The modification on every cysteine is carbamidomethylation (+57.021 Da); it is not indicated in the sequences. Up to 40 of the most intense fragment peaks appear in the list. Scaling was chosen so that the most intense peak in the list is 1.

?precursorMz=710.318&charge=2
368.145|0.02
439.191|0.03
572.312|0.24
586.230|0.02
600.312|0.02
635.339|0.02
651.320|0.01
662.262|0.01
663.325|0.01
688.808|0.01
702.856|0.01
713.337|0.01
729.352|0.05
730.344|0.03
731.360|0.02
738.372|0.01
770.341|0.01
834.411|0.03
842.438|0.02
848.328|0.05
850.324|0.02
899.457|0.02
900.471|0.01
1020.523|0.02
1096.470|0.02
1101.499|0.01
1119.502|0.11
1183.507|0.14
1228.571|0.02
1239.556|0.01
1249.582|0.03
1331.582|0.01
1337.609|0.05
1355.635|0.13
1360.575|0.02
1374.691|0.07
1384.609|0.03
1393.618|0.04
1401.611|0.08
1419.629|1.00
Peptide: HVSDM[Oxidation]FDPSVGGR (prob. 0.90)
Monoisotopic mass: 1418.6249 Da | Bond coverage: 5 of 12 | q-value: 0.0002 | Protein's organism: Mus musculus | Precursor neutral mass: 1418.621 Da
Peak labels:
368.145|0.02 = ?
439.191|0.03 = b4
572.312|0.24 = y6
586.230|0.02 = b5
600.312|0.02 = ?
635.339|0.02 = ?
651.320|0.01 = ?
662.262|0.01 = ?
663.325|0.01 = ?
688.808|0.01 = ?
702.856|0.01 = ?
713.337|0.01 = ?
729.352|0.05 = ?
730.344|0.03 = ?
731.360|0.02 = ?
738.372|0.01 = ?
770.341|0.01 = ?
834.411|0.03 = y8
842.438|0.02 = ?
848.328|0.05 = b7
850.324|0.02 = ?
899.457|0.02 = ?
900.471|0.01 = ?
1020.523|0.02 = ?
1096.470|0.02 = y10
1101.499|0.01 = ?
1119.502|0.11 = y11-CH4SO
1183.507|0.14 = y11
1228.571|0.02 = ?
1239.556|0.01 = ?
1249.582|0.03 = ?
1331.582|0.01 = ?
1337.609|0.05 = ?
1355.635|0.13 = ?
1360.575|0.02 = ?
1374.691|0.07 = ?
1384.609|0.03 = ?
1393.618|0.04 = ?
1401.611|0.08 = ?
1419.629|1.00 = p

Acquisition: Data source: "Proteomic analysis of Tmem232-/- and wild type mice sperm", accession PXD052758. The material is from Mus musculus. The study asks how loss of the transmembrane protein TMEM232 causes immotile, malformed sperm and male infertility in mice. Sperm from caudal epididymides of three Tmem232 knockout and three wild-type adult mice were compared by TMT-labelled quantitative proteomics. Sample conditions: material: sperm from caudal epididymis; time: 8 weeks old; multiplexed genotypes: Tmem232 knockout and wild type. Digested with trypsin. Instrument = timsTOF Pro. Where isotope peaks gave a fragment's charge, it was converted to its singly charged m/z.